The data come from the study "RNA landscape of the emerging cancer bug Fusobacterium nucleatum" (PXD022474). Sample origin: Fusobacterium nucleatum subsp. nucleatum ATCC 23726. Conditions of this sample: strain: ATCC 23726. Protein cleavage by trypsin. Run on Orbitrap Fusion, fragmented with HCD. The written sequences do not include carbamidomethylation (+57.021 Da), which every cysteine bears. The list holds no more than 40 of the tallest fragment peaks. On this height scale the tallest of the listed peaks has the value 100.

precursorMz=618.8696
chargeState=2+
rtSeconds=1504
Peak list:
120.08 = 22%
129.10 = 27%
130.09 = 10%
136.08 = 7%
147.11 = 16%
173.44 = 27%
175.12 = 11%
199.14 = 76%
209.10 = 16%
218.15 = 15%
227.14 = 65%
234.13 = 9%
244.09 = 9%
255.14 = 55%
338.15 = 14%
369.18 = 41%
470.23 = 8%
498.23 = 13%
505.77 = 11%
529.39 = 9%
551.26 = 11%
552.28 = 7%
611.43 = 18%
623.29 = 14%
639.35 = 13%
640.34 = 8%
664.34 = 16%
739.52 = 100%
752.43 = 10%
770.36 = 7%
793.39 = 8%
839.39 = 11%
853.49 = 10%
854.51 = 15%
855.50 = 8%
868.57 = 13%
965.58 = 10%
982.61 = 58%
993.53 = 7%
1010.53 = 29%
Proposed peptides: {"(+26.02)-VENEPIIIRK": "strong"}
Monoisotopic mass: 1235.7238 Da
Precursor mass error: +0.7 ppm
Protein: phosphoenolpyruvate--glycerone phosphotransferase (dhaK, D5RCT7)
Measured neutral mass: 1235.725 Da
Residues whose order the peaks leave open: V1-E2, P5-I6, I7-R9
Peak assignments:
m/z 147.11: y1
m/z 529.39: y4
m/z 739.52: y6
m/z 868.57: y7
m/z 982.61: y8
m/z 255.14: b2
m/z 369.18: b3
m/z 498.23: b4
m/z 129.10: y1-18
m/z 130.09: y1-17
m/z 965.58: y8-17
m/z 227.14: a2
m/z 244.09: internal-EN